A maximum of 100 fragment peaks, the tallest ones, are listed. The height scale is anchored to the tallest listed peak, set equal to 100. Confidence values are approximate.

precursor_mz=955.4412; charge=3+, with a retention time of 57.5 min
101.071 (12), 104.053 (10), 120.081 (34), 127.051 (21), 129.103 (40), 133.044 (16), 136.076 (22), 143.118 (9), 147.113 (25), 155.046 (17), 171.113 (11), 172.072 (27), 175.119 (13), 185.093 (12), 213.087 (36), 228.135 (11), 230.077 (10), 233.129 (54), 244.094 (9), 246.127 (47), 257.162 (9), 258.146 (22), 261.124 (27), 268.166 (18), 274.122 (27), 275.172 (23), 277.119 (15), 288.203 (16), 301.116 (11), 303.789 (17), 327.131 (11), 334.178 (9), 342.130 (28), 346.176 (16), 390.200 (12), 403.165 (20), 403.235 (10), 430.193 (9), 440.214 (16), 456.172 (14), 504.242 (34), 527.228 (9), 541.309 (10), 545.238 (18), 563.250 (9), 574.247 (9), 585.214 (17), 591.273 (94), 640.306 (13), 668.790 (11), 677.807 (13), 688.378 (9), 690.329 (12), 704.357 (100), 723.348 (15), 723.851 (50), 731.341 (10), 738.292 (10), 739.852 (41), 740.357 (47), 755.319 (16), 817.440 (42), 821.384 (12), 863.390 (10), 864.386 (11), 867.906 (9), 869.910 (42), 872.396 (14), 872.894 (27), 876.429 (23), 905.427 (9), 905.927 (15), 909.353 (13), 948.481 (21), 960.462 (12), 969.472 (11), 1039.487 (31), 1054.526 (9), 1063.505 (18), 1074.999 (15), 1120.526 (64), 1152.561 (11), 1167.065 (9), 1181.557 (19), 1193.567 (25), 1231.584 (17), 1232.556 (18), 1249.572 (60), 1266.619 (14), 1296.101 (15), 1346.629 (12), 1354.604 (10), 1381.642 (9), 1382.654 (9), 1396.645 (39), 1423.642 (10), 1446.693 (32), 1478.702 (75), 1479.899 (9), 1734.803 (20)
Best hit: C[+57.0215]LEEALNDGKPVDNQC[+57.0215]QSELFEIR 90%
Calculated mass: 2863.3117 Da
Error: -3.4 ppm
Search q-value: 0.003
Specificity: one end was not made by the enzyme
Residues whose order the peaks leave open: C1-L2, A5-L6, N7-D8, G9-K10, P11-D13, N14-Q15, C16-E22
Marked peaks: 175.119 is y1, 288.203 is y2, 1181.557 is y9, 591.273 is y9²⁺, 1423.642 is y11, 1734.803 is y14, 867.906 is y14²⁺, 960.462 is y16²⁺, 1074.999 is y18²⁺, 1167.065 is y20²⁺, 1231.584 is y21²⁺, 821.384 is y21³⁺, 1296.101 is y22²⁺, 274.122 is b2, 403.165 is b3, 876.429 is y7-NH3, 133.044 is a1, 246.127 is a2, 101.071 is imm Q, 120.081 is imm F

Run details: The sample derives from Actinia fragacea. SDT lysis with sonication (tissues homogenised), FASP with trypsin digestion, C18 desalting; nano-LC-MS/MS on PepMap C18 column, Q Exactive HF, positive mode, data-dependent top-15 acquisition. Sample conditions: extract: SDT buffer protein extract, trypsin digest. The enzyme used for digestion was trypsin. How were the spectra acquired? On Q Exactive HF, using HCD.